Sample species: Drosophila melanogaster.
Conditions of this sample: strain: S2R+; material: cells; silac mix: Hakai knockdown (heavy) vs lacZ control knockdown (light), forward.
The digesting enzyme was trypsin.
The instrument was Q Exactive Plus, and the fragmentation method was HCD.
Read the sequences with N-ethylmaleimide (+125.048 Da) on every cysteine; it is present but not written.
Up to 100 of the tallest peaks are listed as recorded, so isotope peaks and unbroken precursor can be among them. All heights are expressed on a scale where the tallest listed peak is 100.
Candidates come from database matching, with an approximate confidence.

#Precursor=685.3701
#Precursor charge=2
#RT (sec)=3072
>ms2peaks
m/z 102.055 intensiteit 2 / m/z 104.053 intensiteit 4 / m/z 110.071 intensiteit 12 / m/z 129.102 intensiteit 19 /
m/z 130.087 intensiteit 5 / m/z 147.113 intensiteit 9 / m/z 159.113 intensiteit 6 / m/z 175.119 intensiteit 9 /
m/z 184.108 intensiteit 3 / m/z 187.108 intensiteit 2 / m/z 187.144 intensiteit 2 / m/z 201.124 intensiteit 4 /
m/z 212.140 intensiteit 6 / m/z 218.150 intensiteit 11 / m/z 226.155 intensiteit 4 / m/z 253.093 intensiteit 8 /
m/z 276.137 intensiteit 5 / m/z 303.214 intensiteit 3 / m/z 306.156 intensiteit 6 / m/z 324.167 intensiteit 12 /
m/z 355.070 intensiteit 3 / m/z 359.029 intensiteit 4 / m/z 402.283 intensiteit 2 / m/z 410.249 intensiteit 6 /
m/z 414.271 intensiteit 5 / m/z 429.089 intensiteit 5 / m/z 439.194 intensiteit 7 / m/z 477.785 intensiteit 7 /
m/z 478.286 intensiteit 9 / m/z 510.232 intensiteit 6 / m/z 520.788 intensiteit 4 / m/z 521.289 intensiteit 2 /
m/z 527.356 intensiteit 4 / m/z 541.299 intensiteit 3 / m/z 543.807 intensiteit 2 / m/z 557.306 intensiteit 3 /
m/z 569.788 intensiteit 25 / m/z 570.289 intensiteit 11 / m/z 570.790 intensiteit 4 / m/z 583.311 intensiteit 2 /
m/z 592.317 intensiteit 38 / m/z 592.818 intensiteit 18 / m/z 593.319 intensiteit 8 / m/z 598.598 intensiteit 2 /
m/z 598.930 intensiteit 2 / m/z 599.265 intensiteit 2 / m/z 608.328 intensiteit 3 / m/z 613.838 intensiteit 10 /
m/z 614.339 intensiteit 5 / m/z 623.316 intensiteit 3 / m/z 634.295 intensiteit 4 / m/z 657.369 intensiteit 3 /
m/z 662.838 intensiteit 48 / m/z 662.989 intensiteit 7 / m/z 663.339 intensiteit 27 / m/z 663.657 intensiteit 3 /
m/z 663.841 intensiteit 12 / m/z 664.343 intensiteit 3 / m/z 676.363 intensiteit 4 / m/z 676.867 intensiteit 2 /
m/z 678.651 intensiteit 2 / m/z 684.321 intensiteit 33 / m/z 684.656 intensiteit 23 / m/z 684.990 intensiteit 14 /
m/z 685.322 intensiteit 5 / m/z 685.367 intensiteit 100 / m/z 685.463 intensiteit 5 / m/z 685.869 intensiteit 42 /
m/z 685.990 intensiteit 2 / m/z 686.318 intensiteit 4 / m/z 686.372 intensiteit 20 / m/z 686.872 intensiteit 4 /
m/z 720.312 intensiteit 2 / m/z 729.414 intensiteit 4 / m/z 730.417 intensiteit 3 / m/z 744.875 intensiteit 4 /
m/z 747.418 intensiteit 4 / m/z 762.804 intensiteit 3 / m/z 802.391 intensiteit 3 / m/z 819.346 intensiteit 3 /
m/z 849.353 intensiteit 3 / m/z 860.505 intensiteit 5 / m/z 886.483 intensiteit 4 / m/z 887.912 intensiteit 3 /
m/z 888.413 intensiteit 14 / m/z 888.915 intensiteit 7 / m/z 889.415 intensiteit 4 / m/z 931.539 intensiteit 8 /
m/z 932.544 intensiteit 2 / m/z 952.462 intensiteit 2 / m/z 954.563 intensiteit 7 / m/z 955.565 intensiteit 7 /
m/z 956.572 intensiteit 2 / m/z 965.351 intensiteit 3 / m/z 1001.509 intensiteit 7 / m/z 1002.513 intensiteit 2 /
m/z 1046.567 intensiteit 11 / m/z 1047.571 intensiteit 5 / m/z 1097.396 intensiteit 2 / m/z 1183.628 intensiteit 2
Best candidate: SVHDALCVVK[Label:13C(6)15N(2)]R[Label:13C(6)15N(4)]
Estimated probability: 90%
Runners-up: none found
Mods: a heavy SILAC label on K10 and a heavy SILAC label on R11
Explained intensity: 40%
Backbone bonds with an ion: 5 of 10
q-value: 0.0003
Protein: T-complex protein 1 subunit alpha (CCT1, P12613)
Residues: 394-404
Taxon: Drosophila melanogaster
Peak identities:
| m/z | ion |
|---|---|
| 747.418 | y5 |
| 860.505 | y6 |
| 931.539 | y7 |
| 1046.567 | y8 |
| 1183.628 | y9 |
| 592.317 | y9++ |
| 187.108 | b2 |
| 324.167 | b3 |
| 439.194 | b4 |
| 510.232 | b5 |
| 623.316 | b6 |
| 583.311 | y9-H2O++ |
| 306.156 | b3-H2O |
| 159.113 | a2 |
| 676.363 | precursor-H2O++ |
| 685.367 | precursor++ |
| 110.071 | immonium H |
| 592.818 | y9++ iso1 |
| 593.319 | y9++ iso2 |
| 676.867 | precursor-H2O++ iso1 |
| 685.869 | precursor++ iso1 |
| 686.372 | precursor++ iso2 |
| 686.872 | precursor++ iso3 |
| 932.544 | y7 iso1 |
| 1047.571 | y8 iso1 |